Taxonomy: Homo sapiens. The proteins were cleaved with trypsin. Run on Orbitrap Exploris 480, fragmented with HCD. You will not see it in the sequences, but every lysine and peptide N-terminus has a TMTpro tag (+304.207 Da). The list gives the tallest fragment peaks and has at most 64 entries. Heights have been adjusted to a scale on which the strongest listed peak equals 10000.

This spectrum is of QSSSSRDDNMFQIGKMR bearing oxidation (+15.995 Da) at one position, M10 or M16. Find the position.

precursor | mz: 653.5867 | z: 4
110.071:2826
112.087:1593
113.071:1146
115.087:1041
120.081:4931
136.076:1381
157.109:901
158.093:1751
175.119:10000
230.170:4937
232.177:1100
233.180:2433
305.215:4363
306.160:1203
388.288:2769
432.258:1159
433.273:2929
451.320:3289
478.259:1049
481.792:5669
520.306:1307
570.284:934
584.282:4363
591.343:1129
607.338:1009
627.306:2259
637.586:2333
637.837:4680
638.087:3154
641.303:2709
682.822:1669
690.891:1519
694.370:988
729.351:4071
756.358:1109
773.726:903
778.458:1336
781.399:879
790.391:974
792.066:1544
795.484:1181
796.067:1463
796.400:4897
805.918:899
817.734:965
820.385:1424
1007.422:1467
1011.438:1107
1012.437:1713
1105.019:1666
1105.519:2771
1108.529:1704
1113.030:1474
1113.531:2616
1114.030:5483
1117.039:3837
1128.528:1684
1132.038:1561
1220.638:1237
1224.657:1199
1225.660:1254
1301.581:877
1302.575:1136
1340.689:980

What is seen for y2 at 306.160 and y4 at 795.484 fits M10 and does not fit M16. The modification is located at M10, i.e. QSSSSRDDNM(+15.99)FQIGKMR.

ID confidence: secure
Fragment ions:
- imm. R-NH3, 112.09
- imm. F, 120.08
- y1-H2O, 157.11
- y1-NH3, 158.09
- y1, 175.12
- intact tag, 305.22
- y2, 306.16
- b1, 433.27
- b2, 520.31
- b8++, 584.28
- b3, 607.34
- p-CH4SO++++, 637.59
- p-CH4SO++++ iso1, 637.84
- p-CH4SO++++ iso2, 638.09
- b9++, 641.30
- b4, 694.37
- y4-NH3, 778.46
- b5, 781.40
- y4, 795.48